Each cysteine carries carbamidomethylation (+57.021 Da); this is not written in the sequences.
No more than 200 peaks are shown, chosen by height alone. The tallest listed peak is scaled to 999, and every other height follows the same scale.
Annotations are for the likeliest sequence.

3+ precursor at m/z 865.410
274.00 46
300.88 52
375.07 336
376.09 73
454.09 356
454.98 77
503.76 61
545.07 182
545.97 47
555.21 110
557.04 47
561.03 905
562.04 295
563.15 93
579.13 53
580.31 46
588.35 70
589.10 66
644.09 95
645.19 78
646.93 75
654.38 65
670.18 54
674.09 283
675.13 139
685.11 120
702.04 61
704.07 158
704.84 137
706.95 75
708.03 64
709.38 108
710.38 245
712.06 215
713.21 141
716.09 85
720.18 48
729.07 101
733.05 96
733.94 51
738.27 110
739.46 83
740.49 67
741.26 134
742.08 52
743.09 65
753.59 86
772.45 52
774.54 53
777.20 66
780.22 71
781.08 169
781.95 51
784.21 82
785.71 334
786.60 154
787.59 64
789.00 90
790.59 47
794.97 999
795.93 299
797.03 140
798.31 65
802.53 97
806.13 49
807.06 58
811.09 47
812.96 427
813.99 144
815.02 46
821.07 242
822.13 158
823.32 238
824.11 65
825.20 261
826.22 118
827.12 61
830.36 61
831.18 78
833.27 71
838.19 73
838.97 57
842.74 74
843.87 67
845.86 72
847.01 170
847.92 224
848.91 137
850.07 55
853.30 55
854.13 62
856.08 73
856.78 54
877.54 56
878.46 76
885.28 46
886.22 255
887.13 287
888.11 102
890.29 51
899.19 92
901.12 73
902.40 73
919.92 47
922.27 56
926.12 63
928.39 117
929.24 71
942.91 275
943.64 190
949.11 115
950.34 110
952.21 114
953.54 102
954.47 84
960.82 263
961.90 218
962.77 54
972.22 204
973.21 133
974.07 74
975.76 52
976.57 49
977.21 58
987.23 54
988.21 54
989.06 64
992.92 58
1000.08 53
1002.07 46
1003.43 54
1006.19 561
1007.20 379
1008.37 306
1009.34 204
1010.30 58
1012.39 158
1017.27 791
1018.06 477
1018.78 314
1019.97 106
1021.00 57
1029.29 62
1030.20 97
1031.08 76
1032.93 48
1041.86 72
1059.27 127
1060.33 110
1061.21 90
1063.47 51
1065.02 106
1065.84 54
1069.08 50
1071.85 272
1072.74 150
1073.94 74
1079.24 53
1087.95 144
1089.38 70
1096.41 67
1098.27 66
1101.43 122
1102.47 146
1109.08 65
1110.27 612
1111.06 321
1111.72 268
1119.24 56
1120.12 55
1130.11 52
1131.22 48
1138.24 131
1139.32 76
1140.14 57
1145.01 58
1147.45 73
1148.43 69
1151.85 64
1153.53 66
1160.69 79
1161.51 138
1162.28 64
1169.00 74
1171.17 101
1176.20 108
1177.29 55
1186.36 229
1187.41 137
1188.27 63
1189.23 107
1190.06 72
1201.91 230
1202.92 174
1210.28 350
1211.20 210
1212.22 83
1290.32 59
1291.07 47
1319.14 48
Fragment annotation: 274.00 [y2], 300.88 [b2], 375.07 [y3], 376.09 [y3 M+1], 561.03 [y4], 562.04 [y4 M+1], 644.09 [b5], 674.09 [y5], 675.13 [y5 M+1], 710.38 [y12++], 738.27 [b13++], 753.59 [y13++], 785.71 [b14-H2O++], 794.97 [b14++], 821.07 [y6], 822.13 [y6 M+1], 823.32 [b15++], 887.13 [b16++], 949.11 [y7], 960.82 [b17++], 1006.19 [y8], 1007.20 [y8 M+1], 1017.27 [b18++], 1101.43 [y9-H2O or b19-H2O++], 1110.27 [b19++], 1210.28 [b21++], 1290.32 [b11]
Top candidate: YHPDMPAFESDQGIGQFLWTVR 99%
Modified residues: none
Calculated mass: 2593.2060 Da
Share of listed intensity explained: 31%
Bonds covered: 14 of 21

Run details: Digested with trypsin. Ions fragmented via CID. Fragment masses are of low resolution, good to about 0.5 m/z.